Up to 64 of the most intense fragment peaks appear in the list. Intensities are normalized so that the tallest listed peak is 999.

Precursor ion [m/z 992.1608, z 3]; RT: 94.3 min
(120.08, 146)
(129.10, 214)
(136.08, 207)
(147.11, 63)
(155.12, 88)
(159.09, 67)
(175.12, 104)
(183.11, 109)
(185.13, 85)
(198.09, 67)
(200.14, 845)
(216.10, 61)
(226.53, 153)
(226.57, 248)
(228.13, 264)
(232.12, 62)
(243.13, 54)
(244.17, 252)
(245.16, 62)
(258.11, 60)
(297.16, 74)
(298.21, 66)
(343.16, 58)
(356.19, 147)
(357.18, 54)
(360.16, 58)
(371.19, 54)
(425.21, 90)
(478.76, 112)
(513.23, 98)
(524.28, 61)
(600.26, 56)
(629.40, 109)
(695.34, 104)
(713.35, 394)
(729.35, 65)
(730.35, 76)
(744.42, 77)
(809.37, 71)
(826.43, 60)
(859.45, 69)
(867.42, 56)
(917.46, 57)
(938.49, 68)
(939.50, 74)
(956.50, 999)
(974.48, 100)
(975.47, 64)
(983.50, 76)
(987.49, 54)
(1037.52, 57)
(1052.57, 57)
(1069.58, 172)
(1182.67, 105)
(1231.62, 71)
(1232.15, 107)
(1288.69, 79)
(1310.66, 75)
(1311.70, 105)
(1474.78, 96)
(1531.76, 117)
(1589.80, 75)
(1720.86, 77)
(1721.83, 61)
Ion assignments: y1 +K at 147.11, y2 +P at 244.17, y6 at 629.40, y7 +D at 744.42, y8 +D at 859.45, y9 +P at 956.50, y9++ at 478.76, y10 +I at 1069.58, y11 +L at 1182.67, y12 +E at 1311.70, y13 +Y at 1474.78, y14 +D at 1589.80, y15 +M at 1720.86, y16++ +L at 917.46, b2 +NI at 228.13, b3 +Q at 356.19, y1-H2O at 129.10, y9-H2O at 938.49, y10-NH3 at 1052.57, b4-H2O at 425.21, b5-H2O at 524.28, b8-NH3 at 867.42, a2 at 200.14, int QS-H2O at 198.09, int QS at 216.10, int EL at 243.13, int QE at 258.11, int NDI at 343.16, int LMD at 360.16, int IQE at 371.19, int PDDGK at 513.23, Y immonium at 136.08, y9-H2O isotope at 939.50
Top candidate: NIQSVNDIQELMDYELIPDDGKTVPK [high, 99%]
Calculated monoisotopic mass: 2973.4641 Da | Intensity explained: 62% | Bond coverage: 15 of 25 | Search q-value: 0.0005 | From protein: Mismatch repair ATPase (MutS family) (Ferpe_0544, H9UAY9) | Species: Fervidobacterium pennivorans | Measured neutral mass: 2973.461 Da

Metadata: The sample was obtained from Fervidobacterium pennivorans DSM 9078. Conditions of this sample: strain: DSM 9078; genome: CP003260. Protein digestion was performed with trypsin. Note that the instrument was Orbitrap Exploris 480.